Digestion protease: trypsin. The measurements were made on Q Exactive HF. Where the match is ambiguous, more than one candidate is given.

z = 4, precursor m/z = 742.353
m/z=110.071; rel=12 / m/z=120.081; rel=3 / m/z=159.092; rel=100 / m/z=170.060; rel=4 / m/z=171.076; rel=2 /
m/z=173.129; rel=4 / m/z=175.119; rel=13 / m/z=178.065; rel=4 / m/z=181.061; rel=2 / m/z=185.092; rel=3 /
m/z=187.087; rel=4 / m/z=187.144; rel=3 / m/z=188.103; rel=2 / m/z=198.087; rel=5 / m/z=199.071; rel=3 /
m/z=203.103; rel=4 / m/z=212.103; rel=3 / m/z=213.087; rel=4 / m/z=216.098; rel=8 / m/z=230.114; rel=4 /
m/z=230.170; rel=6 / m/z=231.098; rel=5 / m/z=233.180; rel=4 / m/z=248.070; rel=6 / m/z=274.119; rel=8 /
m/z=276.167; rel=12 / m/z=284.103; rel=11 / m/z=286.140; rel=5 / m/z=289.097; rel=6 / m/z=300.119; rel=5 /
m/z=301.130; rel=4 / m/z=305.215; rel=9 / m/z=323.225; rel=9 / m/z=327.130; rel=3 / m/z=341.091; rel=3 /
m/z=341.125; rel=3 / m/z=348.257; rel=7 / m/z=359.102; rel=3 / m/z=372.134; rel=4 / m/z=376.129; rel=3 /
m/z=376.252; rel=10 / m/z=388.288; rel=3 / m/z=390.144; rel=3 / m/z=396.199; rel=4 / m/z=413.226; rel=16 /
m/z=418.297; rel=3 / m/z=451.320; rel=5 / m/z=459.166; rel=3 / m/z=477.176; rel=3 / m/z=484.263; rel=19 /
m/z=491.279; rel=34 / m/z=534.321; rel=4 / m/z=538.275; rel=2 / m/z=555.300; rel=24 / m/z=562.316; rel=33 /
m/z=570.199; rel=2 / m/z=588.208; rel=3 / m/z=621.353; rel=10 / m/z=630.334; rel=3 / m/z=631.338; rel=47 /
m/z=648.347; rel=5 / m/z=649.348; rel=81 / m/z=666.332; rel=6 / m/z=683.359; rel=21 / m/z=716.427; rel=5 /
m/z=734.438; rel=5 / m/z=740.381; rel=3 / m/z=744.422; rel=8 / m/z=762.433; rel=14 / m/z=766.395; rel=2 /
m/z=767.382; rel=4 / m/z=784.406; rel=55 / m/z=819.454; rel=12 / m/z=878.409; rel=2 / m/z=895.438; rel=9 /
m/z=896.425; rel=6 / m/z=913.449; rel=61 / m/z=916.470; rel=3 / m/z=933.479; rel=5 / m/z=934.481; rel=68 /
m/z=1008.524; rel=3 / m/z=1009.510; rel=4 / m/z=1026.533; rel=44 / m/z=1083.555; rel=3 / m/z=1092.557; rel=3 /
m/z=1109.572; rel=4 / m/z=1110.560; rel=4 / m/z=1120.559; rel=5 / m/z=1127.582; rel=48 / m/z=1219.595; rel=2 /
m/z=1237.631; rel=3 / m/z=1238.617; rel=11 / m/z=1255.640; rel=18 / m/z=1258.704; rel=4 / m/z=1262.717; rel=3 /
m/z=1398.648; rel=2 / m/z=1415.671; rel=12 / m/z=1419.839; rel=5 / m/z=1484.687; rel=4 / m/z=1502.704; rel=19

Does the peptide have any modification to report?
Yes, the peptide bears a TMTpro tag on the N-terminus and carbamidomethylation on C13.

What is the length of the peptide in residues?
24 residues long.

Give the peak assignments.
y1 +R (175.119), y2 +T (276.167), y3 +H (413.226), y4 +A (484.263), y5 +A (555.300), y6 +Q (683.359), y7 +T (784.406), y8 +E (913.449), y9 +L (1026.533), y10 +T (1127.582), y11 +Q (1255.640), y12 +C[Carbamidomethyl] (1415.671), y13 +S (1502.704), b1 +[TMTpro]-A (376.252), b2 +D (491.279), b3 +A (562.316), b4 +S (649.348), b5 +L (762.433), b6 +G (819.454), b7 +D (934.481), b8 +W (1120.559), y3-NH3 (396.199), y5-NH3 (538.275), y6-NH3 (666.332), y7-H2O (766.395), y7-NH3 (767.382), y8-H2O (895.438), y8-NH3 (896.425), y9-H2O (1008.524), y9-NH3 (1009.510), y10-H2O (1109.572), y10-NH3 (1110.560), y11-H2O (1237.631), y11-NH3 (1238.617), y12-NH3 (1398.648), y13-H2O (1484.687), b4-H2O (631.338), b5-H2O (744.422), b7-H2O (916.470), a1 (348.257), a3 (534.321), a4 (621.353), a5 (734.438), internal NT-CO (188.103), internal NT-H2O (198.087), internal TE-CO (203.103), internal QT-H2O (212.103), internal TE-H2O (213.087), internal NT (216.098), internal QT (230.114), internal TE (231.098), internal SC[Carbamidomethyl] (248.070), internal LGD (286.140), internal C[Carbamidomethyl]Q (289.097), internal WN (301.130), internal C[Carbamidomethyl]QT-H2O (372.134), internal SC[Carbamidomethyl]Q (376.129), internal C[Carbamidomethyl]QT (390.144), internal SC[Carbamidomethyl]QT (477.176), imm. H (110.071), imm. W (159.092), whole tag (305.215)

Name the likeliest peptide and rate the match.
{"[TMTpro]-ADASLGDWNTESC[Carbamidomethyl]QTLETQAAHTR": "99%"}

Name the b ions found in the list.
b1, b2, b3, b4, b5, b6, b7 and b8.